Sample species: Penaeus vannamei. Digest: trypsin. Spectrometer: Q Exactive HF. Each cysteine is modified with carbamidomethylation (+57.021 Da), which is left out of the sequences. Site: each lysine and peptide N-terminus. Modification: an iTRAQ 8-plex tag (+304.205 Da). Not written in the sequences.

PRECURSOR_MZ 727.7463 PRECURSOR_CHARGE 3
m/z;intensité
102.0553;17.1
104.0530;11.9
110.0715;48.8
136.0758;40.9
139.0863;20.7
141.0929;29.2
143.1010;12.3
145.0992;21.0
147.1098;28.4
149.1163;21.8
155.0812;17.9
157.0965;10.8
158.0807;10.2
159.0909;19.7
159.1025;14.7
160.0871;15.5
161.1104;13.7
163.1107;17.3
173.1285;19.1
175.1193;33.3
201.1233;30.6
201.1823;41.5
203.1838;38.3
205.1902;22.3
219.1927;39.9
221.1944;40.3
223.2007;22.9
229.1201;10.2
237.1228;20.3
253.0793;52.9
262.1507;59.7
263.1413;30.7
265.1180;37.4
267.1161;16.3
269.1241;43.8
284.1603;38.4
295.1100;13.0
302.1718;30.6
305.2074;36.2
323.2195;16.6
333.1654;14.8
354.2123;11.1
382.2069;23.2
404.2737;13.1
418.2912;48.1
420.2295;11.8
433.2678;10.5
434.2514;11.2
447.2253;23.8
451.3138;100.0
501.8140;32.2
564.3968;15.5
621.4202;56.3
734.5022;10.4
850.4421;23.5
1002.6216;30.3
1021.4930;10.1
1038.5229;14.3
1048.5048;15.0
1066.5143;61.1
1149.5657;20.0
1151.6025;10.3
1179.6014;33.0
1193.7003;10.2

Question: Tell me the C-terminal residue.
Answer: K, lysine.

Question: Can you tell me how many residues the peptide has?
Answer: It has 15 residues.

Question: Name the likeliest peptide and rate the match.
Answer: LSTEDSELPGNLGLK (prob. 99%)

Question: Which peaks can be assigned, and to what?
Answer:
| m/z | ion |
|---|---|
| 102.0553 | immonium E |
| 269.1241 | int PGN |
| 382.2069 | int LPGN |
| 418.2912 | b1 |
| 451.3138 | y1 |
| 501.8140 | y7++ |
| 564.3968 | y2 |
| 621.4202 | y3 |
| 734.5022 | y4 |
| 850.4421 | b5 |
| 1002.6216 | y7 |
| 1038.5229 | a7 |
| 1048.5048 | b7-H2O |
| 1066.5143 | b7 |
| 1151.6025 | a8 |
| 1179.6014 | b8 |

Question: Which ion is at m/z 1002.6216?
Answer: The annotation at m/z 1002.6216 is y7, which stands for the last 7 residues (PGNLGLK), charge 1+.